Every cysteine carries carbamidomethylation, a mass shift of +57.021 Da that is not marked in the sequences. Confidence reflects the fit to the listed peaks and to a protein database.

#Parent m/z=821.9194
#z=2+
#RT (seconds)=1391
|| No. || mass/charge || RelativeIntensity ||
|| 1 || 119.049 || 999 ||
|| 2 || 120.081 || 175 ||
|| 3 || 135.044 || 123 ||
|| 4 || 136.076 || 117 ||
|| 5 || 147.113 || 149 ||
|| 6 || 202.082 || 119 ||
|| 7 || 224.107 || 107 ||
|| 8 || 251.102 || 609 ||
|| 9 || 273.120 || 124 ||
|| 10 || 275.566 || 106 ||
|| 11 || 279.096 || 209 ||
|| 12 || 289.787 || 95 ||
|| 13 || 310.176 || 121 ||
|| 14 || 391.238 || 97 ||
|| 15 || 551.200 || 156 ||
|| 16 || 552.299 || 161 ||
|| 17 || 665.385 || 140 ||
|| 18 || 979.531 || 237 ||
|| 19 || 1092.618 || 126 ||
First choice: DYSNAINSLIELYK, 99%
Mods: none
Formula: C74H115N17O25
Protein match: Putative uncharacterized protein DDB_G0292556 (DDB_G0292556, Q54CY2)
Order taken from the database: D1-Y2, S3-A5, N7-L9, E11-L12
Fragment matches: y(1)+ +K 147.113; y(2)+ +Y 310.176; y(4)+ +EL 552.299; y(5)+ +I 665.385; y(8)+ +NSL 979.531; y(9)+ +I 1092.618; b(2)+ +DY 279.096; b(5)+ +SNA 551.200; a(2)+ 251.102; int. SN 202.082; int. SNA 273.120; Y immonium 136.076

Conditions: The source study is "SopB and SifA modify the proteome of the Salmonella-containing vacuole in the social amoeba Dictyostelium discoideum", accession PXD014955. Species listed for the study: Dictyostelium discoideum and Salmonella enterica subsp. enterica serovar Typhimurium str. 14028S. Sample conditions: fraction: gel slice 2. Digestion: trypsin. MS instrument: Q Exactive | fragmentation: HCD.